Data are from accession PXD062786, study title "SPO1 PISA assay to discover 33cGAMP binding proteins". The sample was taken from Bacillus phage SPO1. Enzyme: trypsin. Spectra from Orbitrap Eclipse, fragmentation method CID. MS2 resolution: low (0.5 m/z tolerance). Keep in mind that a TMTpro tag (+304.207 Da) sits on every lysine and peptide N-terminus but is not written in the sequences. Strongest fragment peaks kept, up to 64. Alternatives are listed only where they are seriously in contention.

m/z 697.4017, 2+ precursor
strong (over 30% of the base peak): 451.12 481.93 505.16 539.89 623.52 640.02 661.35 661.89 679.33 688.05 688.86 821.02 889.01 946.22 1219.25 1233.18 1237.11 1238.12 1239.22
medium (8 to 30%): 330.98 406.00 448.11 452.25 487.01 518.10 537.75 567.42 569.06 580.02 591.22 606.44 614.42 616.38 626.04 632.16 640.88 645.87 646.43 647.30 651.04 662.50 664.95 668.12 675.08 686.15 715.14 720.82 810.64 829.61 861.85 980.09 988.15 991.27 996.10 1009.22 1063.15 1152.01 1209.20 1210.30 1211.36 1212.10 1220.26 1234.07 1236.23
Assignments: b1 = 406.00; b2-H2O = 487.01; b2 = 505.16; y5 = 679.33; precursor-H2O++ = 688.05; b4 = 715.14; y7 = 889.01; y8 = 988.15; b6 = 991.27; b8 = 1219.25; b8 M+1 = 1220.26
Putative peptide: TVPLFELDR
Confidence: 0.90
Mods: only the fixed ones; Error: -3.5 ppm; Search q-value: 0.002; Stretches of unproven order: P3-L4, F5-E6, L7-D8